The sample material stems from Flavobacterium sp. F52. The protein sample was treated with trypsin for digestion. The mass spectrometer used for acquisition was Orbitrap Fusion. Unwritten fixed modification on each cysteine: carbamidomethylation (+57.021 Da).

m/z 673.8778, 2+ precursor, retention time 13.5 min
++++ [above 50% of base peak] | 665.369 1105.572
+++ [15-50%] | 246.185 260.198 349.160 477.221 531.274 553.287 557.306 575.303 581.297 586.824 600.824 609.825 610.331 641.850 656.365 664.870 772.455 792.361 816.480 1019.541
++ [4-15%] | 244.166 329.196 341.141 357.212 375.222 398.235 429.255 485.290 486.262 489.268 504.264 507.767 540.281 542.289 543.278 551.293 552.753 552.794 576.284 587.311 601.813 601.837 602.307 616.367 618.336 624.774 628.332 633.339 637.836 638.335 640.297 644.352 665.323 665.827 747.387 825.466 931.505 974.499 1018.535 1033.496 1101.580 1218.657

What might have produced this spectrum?
KLSSDLKAEEVK
Confidence: very strong

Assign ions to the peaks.
y2 (246.185), y3-H2O (357.212), y3 (375.222), b4-H2O (398.235), y4-H2O (486.262), y4 (504.264), b5 (531.274), b10-H2O++ (542.289), b10++ (551.293), y10++ (553.287), y5 (575.303), b11++ (600.824), y11++ (609.825), a6 (616.367), b6 (644.352), parent-H2O++ (664.870), parent-NH3++ (665.369), b7 (772.455), y7 (816.480), y8 (931.505), y9 (1018.535), b10 (1101.580), y10 (1105.572), y11 (1218.657)